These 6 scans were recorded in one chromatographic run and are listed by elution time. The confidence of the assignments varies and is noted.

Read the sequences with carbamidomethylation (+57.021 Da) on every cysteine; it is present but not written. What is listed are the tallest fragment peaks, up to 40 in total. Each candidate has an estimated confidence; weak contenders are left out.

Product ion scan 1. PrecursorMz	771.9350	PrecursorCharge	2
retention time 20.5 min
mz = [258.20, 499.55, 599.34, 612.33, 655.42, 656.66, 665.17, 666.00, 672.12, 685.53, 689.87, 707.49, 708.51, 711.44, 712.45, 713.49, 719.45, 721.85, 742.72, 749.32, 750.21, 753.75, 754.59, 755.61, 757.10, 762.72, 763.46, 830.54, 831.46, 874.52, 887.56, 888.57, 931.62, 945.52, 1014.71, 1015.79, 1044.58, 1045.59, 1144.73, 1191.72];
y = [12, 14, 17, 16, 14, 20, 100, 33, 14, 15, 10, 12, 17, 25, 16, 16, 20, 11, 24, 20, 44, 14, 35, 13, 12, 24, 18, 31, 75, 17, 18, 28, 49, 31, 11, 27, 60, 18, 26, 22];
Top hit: GKVTIIGGGQAGTNAAK, 0.60 / another sequence or form, 0.40
Neutral mass: 1541.855 Da
Identified fragments: 499.55 (b5+); 612.33 (b6+); 708.51 (b8-H2O+); 874.52 (y10+); 931.62 (y11+); 1044.58 (y12+); 1045.59 (y12+ isotope)

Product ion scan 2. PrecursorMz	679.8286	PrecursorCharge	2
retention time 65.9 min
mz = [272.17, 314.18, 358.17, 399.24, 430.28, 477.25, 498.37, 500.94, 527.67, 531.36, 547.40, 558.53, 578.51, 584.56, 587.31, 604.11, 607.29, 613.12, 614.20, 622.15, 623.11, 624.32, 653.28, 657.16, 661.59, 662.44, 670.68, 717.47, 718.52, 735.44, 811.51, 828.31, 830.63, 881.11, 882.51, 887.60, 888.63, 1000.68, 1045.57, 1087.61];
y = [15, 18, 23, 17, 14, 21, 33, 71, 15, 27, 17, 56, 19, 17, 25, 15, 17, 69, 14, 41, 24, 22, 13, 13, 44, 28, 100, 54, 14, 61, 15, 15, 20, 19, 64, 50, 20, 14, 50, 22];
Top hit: NAQYFGFTGTPR, 0.99
Mods: none
Mass error: +0.8 ppm
Bonds covered: 7 of 11
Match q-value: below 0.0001
Species: Staphylococcus aureus
Neutral mass: 1357.643 Da
Identified fragments: 272.17 (y2+); 314.18 (b3+); 430.28 (y4+); 477.25 (b4+); 531.36 (y5+); 578.51 (y10-H2O++); 587.31 (y10++); 607.29 (b5-NH3+); 624.32 (b5+); 670.68 (p-H2O++); 735.44 (y7+); 828.31 (b7+); 882.51 (y8+); 1045.57 (y9+); 1087.61 (b10+)

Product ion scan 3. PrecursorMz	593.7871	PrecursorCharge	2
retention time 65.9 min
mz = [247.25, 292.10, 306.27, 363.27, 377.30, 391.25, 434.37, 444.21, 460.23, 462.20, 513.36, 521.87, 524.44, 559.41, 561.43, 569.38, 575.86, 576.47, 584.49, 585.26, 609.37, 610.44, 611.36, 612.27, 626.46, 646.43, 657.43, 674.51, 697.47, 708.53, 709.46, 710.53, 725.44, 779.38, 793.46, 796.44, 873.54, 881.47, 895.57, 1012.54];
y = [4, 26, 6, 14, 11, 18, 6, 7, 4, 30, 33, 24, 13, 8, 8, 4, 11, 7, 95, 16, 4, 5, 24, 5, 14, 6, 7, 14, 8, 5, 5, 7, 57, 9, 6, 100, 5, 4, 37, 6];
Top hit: SGFVANSFAMR, 0.99
Mods: none
Mass error: -0.4 ppm
Bonds covered: 9 of 10
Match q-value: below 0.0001
Species: Staphylococcus aureus
Neutral mass: 1185.560 Da
Identified fragments: 292.10 (b3+); 306.27 (y2+); 363.27 (a4+ or y6++); 377.30 (y3+); 391.25 (b4+); 434.37 (a5+); 444.21 (b5-H2O+); 462.20 (b5+); 521.87 (y9++); 524.44 (y4+); 559.41 (b6-NH3+); 576.47 (b6+); 584.49 (p-H2O++); 611.36 (y5+); 612.27 (y5+ isotope); 646.43 (b7-NH3+); 725.44 (y6+); 779.38 (y7-NH3+); 793.46 (b8-NH3+); 796.44 (y7+); 881.47 (b9+); 895.57 (y8+); 1012.54 (b10+)

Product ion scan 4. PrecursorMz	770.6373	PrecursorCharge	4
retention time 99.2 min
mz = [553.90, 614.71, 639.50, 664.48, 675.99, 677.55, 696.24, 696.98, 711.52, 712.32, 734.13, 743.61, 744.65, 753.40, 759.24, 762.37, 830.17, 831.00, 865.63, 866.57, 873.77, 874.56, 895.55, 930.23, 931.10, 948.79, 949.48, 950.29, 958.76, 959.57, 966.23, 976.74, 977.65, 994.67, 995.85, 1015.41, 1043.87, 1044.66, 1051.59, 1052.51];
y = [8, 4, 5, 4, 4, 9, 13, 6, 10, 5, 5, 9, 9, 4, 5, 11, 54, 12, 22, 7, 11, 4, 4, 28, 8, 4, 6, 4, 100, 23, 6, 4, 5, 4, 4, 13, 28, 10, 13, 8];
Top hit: VHLIVMDSVGIGEAPDAADFKDEGSHTLR, 0.90
Mods: none
Mass error: +3.9 ppm
Bonds covered: 7 of 28
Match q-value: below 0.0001
Species: Staphylococcus aureus
Neutral mass: 3078.520 Da
Identified fragments: 675.99 (b13++); 696.24 (y20+++); 711.52 (b14++); 830.17 (y15++); 865.63 (y16++); 895.55 (b8+); 930.23 (y17++); 958.76 (y18++); 994.67 (b9+); 1015.41 (y19++); 1043.87 (y20++); 1051.59 (b10+); 1052.51 (b10+ isotope)

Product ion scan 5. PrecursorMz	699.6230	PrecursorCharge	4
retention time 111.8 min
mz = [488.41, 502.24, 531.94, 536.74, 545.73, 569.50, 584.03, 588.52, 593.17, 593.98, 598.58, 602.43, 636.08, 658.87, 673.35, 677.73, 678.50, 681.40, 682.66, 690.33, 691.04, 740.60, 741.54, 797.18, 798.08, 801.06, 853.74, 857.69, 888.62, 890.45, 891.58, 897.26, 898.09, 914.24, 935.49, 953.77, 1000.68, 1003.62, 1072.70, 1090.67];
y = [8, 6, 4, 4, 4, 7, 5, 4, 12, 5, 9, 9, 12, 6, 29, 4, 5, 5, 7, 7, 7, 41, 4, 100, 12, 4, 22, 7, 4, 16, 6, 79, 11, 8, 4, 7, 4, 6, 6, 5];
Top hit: APLKDDSYISLIDNLHPTPALGGYPK, 0.90
Mods: none
Mass error: +3.1 ppm
Bonds covered: 6 of 25
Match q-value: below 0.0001
Species: Staphylococcus aureus
Neutral mass: 2794.463 Da
Identified fragments: 598.58 (y17+++); 602.43 (b11++); 636.08 (y18+++); 740.60 (y14++); 797.18 (y15++); 853.74 (y16++); 890.45 (b8+); 891.58 (b8+ isotope); 897.26 (y17++); 953.77 (y18++); 1000.68 (y10+); 1003.62 (b9+); 1090.67 (b10+)

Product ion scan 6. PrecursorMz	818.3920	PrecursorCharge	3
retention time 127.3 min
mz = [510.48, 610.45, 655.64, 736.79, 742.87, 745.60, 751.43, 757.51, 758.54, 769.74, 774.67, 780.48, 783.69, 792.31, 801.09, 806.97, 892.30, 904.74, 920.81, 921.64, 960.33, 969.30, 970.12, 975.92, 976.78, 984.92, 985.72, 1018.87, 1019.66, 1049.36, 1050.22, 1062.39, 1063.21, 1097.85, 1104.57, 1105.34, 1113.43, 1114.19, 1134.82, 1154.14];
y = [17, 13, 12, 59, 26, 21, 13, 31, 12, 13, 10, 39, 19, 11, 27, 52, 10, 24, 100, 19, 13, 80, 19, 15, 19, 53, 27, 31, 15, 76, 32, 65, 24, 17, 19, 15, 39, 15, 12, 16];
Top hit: DSQSVETAMRDVDYVFHAAALK, 0.90
Mods: none
Mass error: -6.2 ppm
Bonds covered: 10 of 21
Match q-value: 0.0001
Species: Staphylococcus aureus
Neutral mass: 2452.154 Da
Identified fragments: 510.48 (y9++); 610.45 (y6+); 757.51 (y7+); 758.54 (y7+ isotope); 780.48 (y21+++); 904.74 (y16++); 969.30 (y17++); 1018.87 (y18++); 1062.39 (y19++ or b19++); 1097.85 (b20++); 1134.82 (y10+); 1154.14 (b21++)

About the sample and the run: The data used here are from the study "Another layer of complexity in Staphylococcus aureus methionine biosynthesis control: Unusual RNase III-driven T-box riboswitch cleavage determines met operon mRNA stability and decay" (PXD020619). The sample analysed here came from Staphylococcus aureus subsp. aureus str. Newman. The sample: strain: Newman; material: cells; medium: chemically defined medium without methionine; treatment: methionine addition after methionine deprivation; dose: 10 mM methionine; time: 240 min after methionine addition; method: Orbitrap Elite, label-free. The protease here was trypsin. Fragmented using CID. Low-resolution MS/MS; allow 0.5 m/z on fragment masses.